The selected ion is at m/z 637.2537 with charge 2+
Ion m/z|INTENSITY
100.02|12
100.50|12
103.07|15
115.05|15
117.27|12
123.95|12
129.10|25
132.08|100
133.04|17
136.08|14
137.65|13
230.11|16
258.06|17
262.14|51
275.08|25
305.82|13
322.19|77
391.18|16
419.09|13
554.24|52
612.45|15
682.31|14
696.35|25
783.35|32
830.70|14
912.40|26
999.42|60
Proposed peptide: NC[Carbamidomethyl]SETQYES[Formyl]K, probability 0.90
PTMs: carbamidomethylation on C2 and formylation on S9 | Formula: C50H76N14O23S | Calculated monoisotopic mass: 1272.4928 Da | Error: +0.0 ppm | Share of listed intensity explained: 51% | Backbone bonds with an ion: 7 of 9 | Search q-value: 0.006 | Protein match: 14-3-3 protein gamma (YWHAG, P61981) | Location: 111-120 | Measured neutral mass: 1272.493 Da
Fragment matches:
999.42 y8
554.24 y4
262.14 y2
783.35 y6
912.40 y7
275.08 b2
129.10 y1-18
258.06 b2-17
133.04 immonium C(cam)
230.11 int(TQ)
391.18 y3
136.08 immonium Y
682.31 y5

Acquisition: The sample is from Homo sapiens. Recorded for this sample: run type: fraction series; material: kidney cortex biopsy, pooled; fraction: gel slice 18. The peptides come from proteins digested with trypsin. The instrument was Q Exactive HF.